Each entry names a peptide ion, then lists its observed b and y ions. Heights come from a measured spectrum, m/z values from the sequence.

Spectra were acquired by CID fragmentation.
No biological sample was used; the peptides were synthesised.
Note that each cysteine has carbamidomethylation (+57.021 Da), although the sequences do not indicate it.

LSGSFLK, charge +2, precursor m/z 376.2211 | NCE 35
147.113  2 [y1]
201.123  34 [b2]
258.145  1 [b3]
260.197  1 [y2]
276.163  1 [y5++]
319.679  1 [y6++]
345.177  1 [b4]
407.265  1 [y3]
492.245  1 [b5]
494.297  2 [y4]
551.319  100 [y5]
605.329  2 [b6]
638.351  58 [y6]

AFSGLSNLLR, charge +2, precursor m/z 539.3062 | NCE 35
175.119  9 [y1]
219.113  19 [b2]
288.203  19 [y2]
306.145  11 [b3]
358.227  1 [y6++]
363.166  3 [b4]
386.737  1 [y7++]
401.287  7 [y3]
430.253  48 [y8++]
476.250  32 [b5]
503.788  8 [y9++]
515.330  19 [y4]
563.282  7 [b6]
602.362  77 [y5]
677.325  2 [b7]
715.446  14 [y6]
772.468  32 [y7]
790.409  11 [b8]
859.500  100 [y8]
903.493  16 [b9]
1006.568  1 [y9]

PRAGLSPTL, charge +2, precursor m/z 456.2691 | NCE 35
132.102  2 [y1]
233.150  9 [y2]
248.156  1 [b5++]
254.161  10 [b2]
291.672  1 [b6++]
325.198  5 [b3]
330.202  66 [y3]
340.198  33 [b7++]
382.220  48 [b4]
390.722  100 [b8++]
417.234  26 [y4]
495.304  35 [b5]
530.318  1 [y5]
582.336  99 [b6]
587.340  1 [y6]
658.377  6 [y7]
679.389  3 [b7]
780.436  20 [b8]
814.478  1 [y8]

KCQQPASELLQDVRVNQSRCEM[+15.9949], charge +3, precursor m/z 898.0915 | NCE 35
273.129  1 [b4++]
289.133  4 [b2]
295.096  2 [y2]
306.117  1 [y4++]
357.174  1 [b6++]
400.690  1 [b7++]
417.191  4 [b3]
455.126  1 [y3]
465.211  1 [b8++]
520.218  1 [y8++]
545.250  2 [b4]
598.269  1 [y9++]
611.228  1 [y4]
642.303  1 [b5]
642.324  1 [b11++]
647.803  62 [y10++]
698.260  3 [y5]
705.317  5 [y11++]
713.340  1 [b6]
749.372  2 [b13++]
769.346  6 [y12++]
800.372  4 [b7]
825.888  3 [y13++]
826.318  4 [y6]
827.422  4 [b14++]
876.957  99 [b15++]
882.430  6 [y14++]
929.415  8 [b8]
933.978  1 [b16++]
940.361  2 [y7]
946.951  2 [y15++]
990.467  4 [y16++]
998.007  1 [b17++]
1025.986  4 [y17++]
1039.430  2 [y8]
1041.523  1 [b18++]
1042.499  37 [b9]
1074.512  100 [y18++]
1119.574  1 [b19++]
1138.542  19 [y19++]
1155.583  9 [b10]
1199.589  41 [b20++]
1202.571  16 [y20++]
1264.111  32 [b21++]
1282.586  31 [y21++]
1283.641  18 [b11]
1294.599  4 [y10]
1398.668  20 [b12]
1409.626  1 [y11]
1497.737  1 [b13]
1866.949  1 [b16]

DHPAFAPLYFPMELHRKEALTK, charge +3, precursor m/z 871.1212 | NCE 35
248.160  1 [y2]
253.093  8 [b2]
281.166  1 [y5++]
320.148  1 [b6++]
345.213  1 [y6++]
350.146  1 [b3]
361.245  1 [y3]
421.183  3 [b4]
423.264  1 [y7++]
425.216  1 [b8++]
432.282  2 [y4]
491.793  1 [y8++]
548.335  1 [y9++]
561.324  1 [y5]
568.251  4 [b5]
580.282  1 [b10++]
639.289  7 [b6]
678.377  1 [y11++]
689.419  1 [y6]
694.329  1 [b12++]
726.903  3 [y12++]
736.341  1 [b7]
800.437  4 [y13++]
815.392  1 [b14++]
845.520  2 [y7]
849.425  2 [b8]
881.969  1 [y14++]
883.922  1 [b15++]
938.511  2 [y15++]
961.972  1 [b16++]
982.579  1 [y8]
987.037  71 [y16++]
1012.489  1 [b9]
1022.556  31 [y17++]
1026.020  2 [b17++]
1090.541  2 [b18++]
1096.090  34 [y18++]
1126.059  1 [b19++]
1131.609  19 [y19++]
1159.557  1 [b10]
1180.135  100 [y20++]
1224.706  1 [y10]
1233.125  1 [b21++]
1248.665  1 [y21++]
1256.610  1 [b11]
1355.746  1 [y11]
1387.650  1 [b12]
1452.799  2 [y12]
1516.693  1 [b13]
1599.868  1 [y13]
1629.777  1 [b14]
1762.931  1 [y14]
1766.836  1 [b15]
1876.015  1 [y15]
1973.068  1 [y16]

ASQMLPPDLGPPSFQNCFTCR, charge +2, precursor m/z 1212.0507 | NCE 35
418.175  1 [b4]
436.197  1 [y3]
531.260  3 [b5]
583.266  1 [y4]
628.312  1 [b6]
658.779  1 [y10++]
707.306  1 [y11++]
725.365  1 [b7]
743.296  1 [y5]
792.358  1 [y13++]
840.392  1 [b8]
857.339  2 [y6]
898.398  1 [y15++]
946.925  100 [y16++]
953.476  6 [b9]
985.398  2 [y7]
1003.467  6 [y17++]
1010.498  4 [b10]
1068.987  1 [y18++]
1107.550  1 [b11]
1132.466  2 [y8]
1133.016  2 [y19++]
1176.532  1 [y20++]
1204.603  1 [b12]
1219.498  1 [y9]
1291.635  1 [b13]
1316.551  1 [y10]
1413.604  10 [y11]
1438.703  1 [b14]
1470.625  12 [y12]
1566.762  1 [b15]
1583.709  5 [y13]
1680.805  1 [b16]
1698.736  1 [y14]
1795.789  2 [y15]
1840.836  1 [b17]
1892.842  21 [y16]
1987.904  1 [b18]

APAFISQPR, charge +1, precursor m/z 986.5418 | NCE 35
387.203  50 [b4]
400.230  18 [y3]
487.262  9 [y4]
500.287  63 [b5]
587.319  13 [b6]
600.346  17 [y5]
715.377  100 [b7]
747.415  22 [y6]
812.430  4 [b8]
818.452  75 [y7]
915.505  10 [y8]

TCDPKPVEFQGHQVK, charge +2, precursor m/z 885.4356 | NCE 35
262.086  1 [b2]
374.240  1 [y3]
377.113  2 [b3]
422.227  1 [y7++]
464.216  1 [b8++]
474.165  1 [b4]
486.749  1 [y8++]
511.299  1 [y4]
536.283  1 [y9++]
537.750  1 [b9++]
568.320  2 [y5]
584.809  12 [y10++]
602.260  1 [b5]
630.290  1 [b11++]
648.857  2 [y11++]
696.379  1 [y6]
697.383  100 [y12++]
698.819  3 [b12++]
754.896  2 [y13++]
762.849  7 [b13++]
798.381  1 [b7]
812.383  9 [b14++]
834.912  1 [y14++]
843.447  6 [y7]
927.424  2 [b8]
972.490  4 [y8]
1071.558  1 [y9]
1074.492  1 [b9]
1168.611  32 [y10]
1202.551  2 [b10]
1259.573  1 [b11]
1296.706  1 [y11]
1393.759  4 [y12]
1396.631  1 [b12]
1508.786  1 [y13]
1524.690  1 [b13]

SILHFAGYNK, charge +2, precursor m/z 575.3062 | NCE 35
201.123  9 [b2]
261.156  5 [y2]
314.207  3 [b3]
335.190  3 [b6++]
350.177  1 [y6++]
418.706  58 [y7++]
424.219  5 [y3]
445.232  1 [b8++]
451.266  23 [b4]
475.248  100 [y8++]
481.241  16 [y4]
502.253  1 [b9++]
531.790  8 [y9++]
552.278  31 [y5]
598.335  14 [b5]
669.372  14 [b6]
699.346  60 [y6]
726.393  7 [b7]
836.405  43 [y7]
889.457  13 [b8]
949.489  24 [y8]
1003.500  13 [b9]
1062.573  1 [y9]

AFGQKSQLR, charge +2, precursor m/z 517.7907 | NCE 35
175.119  9 [y1]
219.113  18 [b2]
252.150  1 [y4++]
276.134  6 [b3]
288.203  7 [y2]
310.164  1 [b6++]
316.198  8 [y5++]
374.193  3 [b7++]
380.227  4 [y6++]
404.193  14 [b4]
408.738  92 [y7++]
416.262  12 [y3]
430.735  2 [b8++]
482.272  43 [y8++]
503.294  100 [y4]
532.288  5 [b5]
619.320  6 [b6]
631.389  54 [y5]
747.378  3 [b7]
759.447  11 [y6]
816.469  42 [y7]
860.462  10 [b8]
963.537  1 [y8]

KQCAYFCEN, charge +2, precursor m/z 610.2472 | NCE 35
257.161  2 [b2]
262.103  11 [y2]
326.150  1 [b5++]
399.684  4 [b6++]
417.191  9 [b3]
422.134  46 [y3]
479.699  9 [b7++]
488.229  34 [b4]
544.220  26 [b8++]
569.202  66 [y4]
651.292  100 [b5]
732.266  32 [y5]
798.360  86 [b6]
803.303  11 [y6]
958.391  37 [b7]
963.333  9 [y7]
1087.434  32 [b8]
1091.392  1 [y8]

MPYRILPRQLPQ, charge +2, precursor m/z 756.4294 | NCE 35
229.101  1 [b2]
244.129  28 [y2]
357.213  4 [y3]
392.164  8 [b3]
426.259  1 [y7++]
436.247  1 [b7++]
482.801  1 [y8++]
485.272  4 [y4]
514.297  41 [b8++]
548.265  26 [b4]
560.851  14 [y9++]
578.326  40 [b9++]
634.868  39 [b10++]
641.373  6 [y5]
642.383  14 [y10++]
661.349  13 [b5]
683.395  41 [b11++]
690.909  9 [y11++]
738.426  100 [y6]
774.433  38 [b6]
851.510  34 [y7]
871.486  2 [b7]
964.594  44 [y8]
1027.587  9 [b8]
1120.695  14 [y9]
1155.646  1 [b9]
1268.730  1 [b10]
1283.758  1 [y10]
1365.782  5 [b11]

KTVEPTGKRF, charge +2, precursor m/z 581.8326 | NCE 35
166.086  1 [y1]
230.150  1 [b2]
322.187  1 [y2]
329.218  5 [b3]
353.206  6 [y6++]
417.727  4 [y7++]
421.243  1 [b8++]
450.282  1 [y3]
458.261  22 [b4]
467.261  10 [y8++]
499.293  39 [b9++]
507.304  3 [y4]
517.785  80 [y9++]
555.314  3 [b5]
608.352  6 [y5]
705.404  100 [y6]
834.447  31 [y7]
841.478  2 [b8]
933.515  25 [y8]
1034.563  29 [y9]

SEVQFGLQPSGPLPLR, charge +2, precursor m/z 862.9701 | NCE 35
288.203  1 [y2]
316.150  1 [b3]
385.256  6 [y3]
444.209  2 [b4]
498.340  1 [y4]
539.324  1 [y10++]
567.835  1 [y11++]
591.277  5 [b5]
595.393  3 [y5]
641.369  1 [y12++]
648.299  2 [b6]
652.414  6 [y6]
705.399  7 [y13++]
739.446  2 [y7]
754.933  7 [y14++]
761.383  17 [b7]
819.454  1 [y15++]
836.499  100 [y8]
889.441  27 [b8]
964.557  27 [y9]
986.494  1 [b9]
1073.526  3 [b10]
1077.641  4 [y10]
1130.548  1 [b11]
1134.663  20 [y11]
1227.600  1 [b12]
1281.731  11 [y12]
1340.684  8 [b13]
1409.790  1 [y13]
1437.737  1 [b14]
1508.858  1 [y14]
1550.821  3 [b15]